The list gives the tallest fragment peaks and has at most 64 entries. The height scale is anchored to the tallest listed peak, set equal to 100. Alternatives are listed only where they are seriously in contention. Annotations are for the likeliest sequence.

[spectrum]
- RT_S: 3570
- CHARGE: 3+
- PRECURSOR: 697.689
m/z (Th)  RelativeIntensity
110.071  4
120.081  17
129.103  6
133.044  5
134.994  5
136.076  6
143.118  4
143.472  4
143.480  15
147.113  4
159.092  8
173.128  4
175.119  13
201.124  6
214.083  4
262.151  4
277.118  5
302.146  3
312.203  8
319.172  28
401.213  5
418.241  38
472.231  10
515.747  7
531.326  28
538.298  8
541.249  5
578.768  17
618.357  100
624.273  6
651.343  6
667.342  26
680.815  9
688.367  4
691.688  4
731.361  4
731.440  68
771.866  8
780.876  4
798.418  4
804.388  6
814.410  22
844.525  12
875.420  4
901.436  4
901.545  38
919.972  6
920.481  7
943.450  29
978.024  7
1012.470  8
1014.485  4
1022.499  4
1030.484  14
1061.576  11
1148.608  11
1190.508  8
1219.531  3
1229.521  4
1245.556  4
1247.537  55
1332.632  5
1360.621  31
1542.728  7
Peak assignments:
ion	m/z
y1+ +R	175.119
y2+ +S	262.151
y3+ +G	319.172
y4+ +V	418.241
y5+ +I	531.326
y6+ +S	618.357
y7+ +L	731.440
y8+ +L	844.525
y9+ +G	901.545
y10+ +C(+57.02)	1061.576
y11+ +S	1148.608
b2+ +(+42.01)-RI	312.203
b4+ +PE	538.298
b5+ +E	667.342
b6+ +F	814.410
b7+ +E	943.450
b7++	472.231
b8+ +S	1030.484
b8++	515.747
b9+ +C(+57.02)	1190.508
b10+ +G	1247.537
b10++	624.273
b11+ +L	1360.621
b11++	680.815
b13++ +LS	780.876
y3-NH3+	302.146
y4-NH3+	401.213
b8-H2O+	1012.470
b10-H2O+	1229.521
b13-H2O+	1542.728
b13-H2O++	771.866
a11+	1332.632
precursor-H2O+++	691.688
internal LS-CO	173.128
internal LS	201.124
internal EF	277.118
imm F	120.081
imm C(cam)	133.044
Best hit: (+42.01)-RIPEEFESC(+57.02)GLLSIVGSR - 0.50

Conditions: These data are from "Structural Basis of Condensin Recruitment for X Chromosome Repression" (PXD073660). organism=Caenorhabditis elegans. The proteins had been digested by trypsin. The experiment used Orbitrap Ascend as its mass spectrometer.